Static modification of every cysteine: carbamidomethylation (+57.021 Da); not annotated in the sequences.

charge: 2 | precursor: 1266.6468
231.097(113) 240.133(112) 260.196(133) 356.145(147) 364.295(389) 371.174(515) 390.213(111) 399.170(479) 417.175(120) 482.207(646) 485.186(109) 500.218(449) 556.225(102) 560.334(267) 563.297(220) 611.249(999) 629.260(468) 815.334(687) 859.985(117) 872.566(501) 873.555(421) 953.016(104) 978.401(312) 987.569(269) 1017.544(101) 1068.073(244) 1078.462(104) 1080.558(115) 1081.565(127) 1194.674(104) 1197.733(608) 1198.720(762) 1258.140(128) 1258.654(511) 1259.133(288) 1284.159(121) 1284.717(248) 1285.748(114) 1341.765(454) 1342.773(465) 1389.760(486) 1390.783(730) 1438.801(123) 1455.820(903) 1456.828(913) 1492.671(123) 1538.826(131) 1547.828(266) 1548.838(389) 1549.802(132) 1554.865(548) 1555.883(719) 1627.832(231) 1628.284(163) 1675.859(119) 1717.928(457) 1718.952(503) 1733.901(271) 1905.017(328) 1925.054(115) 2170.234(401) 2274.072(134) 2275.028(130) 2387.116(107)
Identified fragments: [(260.196, "y2 +LK"), (872.566, "y7"), (987.569, "y8 +D"), (1197.733, "y10 +PI"), (1341.765, "y12 +GS"), (1455.820, "y13 +N"), (1554.865, "y14 +V"), (1717.928, "y15 +Y"), (399.170, "b4"), (500.218, "b5 +T"), (629.260, "b6 +E"), (815.334, "b7 +W"), (978.401, "b8 +Y"), (1438.801, "y13-17"), (482.207, "b5-18"), (611.249, "b6-18"), (371.174, "a4"), (1258.140, "precursor-17^2+"), (417.175, "TEW internal"), (1342.773, "y12 isotope"), (1456.828, "y13 isotope")]
Sequence: [-17.0265]-QMGVTEWYVNGSPIDTLREILK, 99%
PTMs: cyclisation to pyroglutamate on the N-terminus
Formula: C114H178N28O35S
Calculated monoisotopic mass: 2531.2730 Da
Error: +2.4 ppm
Matched intensity: 49%
Source protein: Protein Wiz (WIZ, O95785)
Precursor neutral mass: 2531.279 Da
Stretches of unproven order: Q1-V4, G11-S12, P13-I14, T16-I20, L21-K22

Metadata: The sample material stems from Homo sapiens. Sample conditions: strain: U2OS; treatment: hydroxyurea; time: 24 h; extract: His10-SUMO-2 conjugate purification (denaturing). The peptides come from proteins digested with trypsin. Note that fragmentation was by HCD.